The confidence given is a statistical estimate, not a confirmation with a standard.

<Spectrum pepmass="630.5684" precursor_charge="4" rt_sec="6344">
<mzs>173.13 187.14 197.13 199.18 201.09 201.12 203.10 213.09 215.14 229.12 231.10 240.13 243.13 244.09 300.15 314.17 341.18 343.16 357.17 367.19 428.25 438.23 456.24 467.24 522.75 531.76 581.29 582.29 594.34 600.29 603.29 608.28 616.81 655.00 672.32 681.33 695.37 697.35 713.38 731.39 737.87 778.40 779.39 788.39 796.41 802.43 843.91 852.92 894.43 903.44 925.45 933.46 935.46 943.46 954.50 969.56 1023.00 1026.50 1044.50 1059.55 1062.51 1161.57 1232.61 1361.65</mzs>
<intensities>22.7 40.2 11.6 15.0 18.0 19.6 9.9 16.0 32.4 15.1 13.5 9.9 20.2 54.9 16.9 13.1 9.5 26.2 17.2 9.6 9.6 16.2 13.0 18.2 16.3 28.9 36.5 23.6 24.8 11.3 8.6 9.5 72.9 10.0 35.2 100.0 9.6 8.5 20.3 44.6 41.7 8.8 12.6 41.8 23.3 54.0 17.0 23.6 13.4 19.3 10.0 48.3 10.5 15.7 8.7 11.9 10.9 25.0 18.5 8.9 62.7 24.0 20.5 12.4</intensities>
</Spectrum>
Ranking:
* VN[Deamidated]QIGSLTETLEAVEMAHRAGYK with an M+1 precursor [good, 85%]
* anything else [speculative, 15%]
Molecular formula: C108H176N30O37S; Theoretical neutral mass: 2517.2533 Da; Bonds covered: 17 of 22; Order not shown by the fragments: V1-Q3, G5-S6, G21-K23
Peak labels: 681.33 is y12++, 616.81 is y11++, 1062.51 is y9, 244.09 is int N[Deamidated]Q, 802.43 is y7, 933.46 is y8, 731.39 is y6, 788.39 is y14++, 737.87 is y13++, 187.14 is int LT-CO, 581.29 is y10++, 672.32 is y12-H2O++, 215.14 is int LT, 531.76 is y9++, 343.16 is b3, 1026.50 is b10-H2O, 594.34 is y5, 1161.57 is y10, 582.29 is b6-H2O, 852.92 is y15++, 796.41 is b8-H2O, 173.13 is int SL-CO, 1232.61 is y11, 713.38 is b7, 243.13 is int LE, 201.12 is int SL, 903.44 is y16++, 1044.50 is b10, 467.24 is y8++, 201.09 is int EA, 357.17 is int N[Deamidated]QI, 843.91 is y15-H2O++, 300.15 is int EAV, 522.75 is y9-H2O++, 438.23 is y4, 213.09 is int TE-H2O, 943.46 is b9, 229.12 is int VE, 231.10 is int TE, 894.43 is y16-H2O++, 314.17 is int LEA, 456.24 is b4, 779.39 is y14-H2O++, 1361.65 is y12, 197.13 is int LT-H2O, 600.29 is b6, 1023.00 is y19-H2O++, 925.45 is b9-H2O, 203.10 is int TE-CO, 428.25 is a4, 367.19 is y3, 695.37 is b7-H2O

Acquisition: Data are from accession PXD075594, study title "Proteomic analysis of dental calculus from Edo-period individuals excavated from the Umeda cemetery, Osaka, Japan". Calculus (<10 mg) decalcified with EDTA (Tryps-IN protocol); EDTA supernatant and washed pellet fractions digested with trypsin and Lys-C, C18 StageTip cleanup; LC-MS/MS on Orbitrap Q Exactive Plus. Conditions of this sample: organism: Homo sapiens; material: dental calculus (archaeological). The protease here was trypsin. Measured on Q Exactive Plus (HCD).